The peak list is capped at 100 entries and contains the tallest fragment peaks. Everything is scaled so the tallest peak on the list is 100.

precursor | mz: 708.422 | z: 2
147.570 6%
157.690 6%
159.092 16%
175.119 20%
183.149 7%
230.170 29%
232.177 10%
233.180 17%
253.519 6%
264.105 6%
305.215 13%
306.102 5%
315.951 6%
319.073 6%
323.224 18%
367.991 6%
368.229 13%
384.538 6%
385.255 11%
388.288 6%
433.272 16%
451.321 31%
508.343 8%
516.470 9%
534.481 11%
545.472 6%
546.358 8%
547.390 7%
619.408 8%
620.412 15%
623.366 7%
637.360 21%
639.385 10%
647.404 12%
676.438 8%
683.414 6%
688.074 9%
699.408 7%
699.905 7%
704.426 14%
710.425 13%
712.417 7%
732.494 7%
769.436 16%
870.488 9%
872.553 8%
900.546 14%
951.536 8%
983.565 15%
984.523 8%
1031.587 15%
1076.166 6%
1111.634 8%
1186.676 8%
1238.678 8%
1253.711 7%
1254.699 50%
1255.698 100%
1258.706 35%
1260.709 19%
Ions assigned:
* 175.119 = y1 +R
* 385.255 = y3 +PI
* 712.417 = y6 +PVM
* 769.436 = y7 +G
* 870.488 = y8 +T
* 983.565 = y9 +L
* 433.272 = b1 +(tmtpro)-Q
* 546.358 = b2 +L
* 647.404 = b3 +T
* 704.426 = b4 +G
* 900.546 = b6 +PV
* 1031.587 = b7 +M
* 368.229 = y3-NH3
* 619.408 = a3
* 872.553 = a6
* 699.905 = prec-NH3(2+)
* 305.215 = whole tag
Best match: (tmtpro)-QLTGPVMPIR
Assignment confidence: 0.99
Modifications: a TMTpro tag on the N-terminus
Chemical formula: C57[13C]7H111N15[15N]2O16S
Theoretical neutral mass: 1414.8291 Da
Intensity explained: 26%
Protein match: Large ribosomal subunit protein eL13 (Rpl13, P47963)
Neutral mass: 1414.829 Da

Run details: The material is from Mus musculus. For digestion, trypsin was used. Ion dissociation was performed by HCD.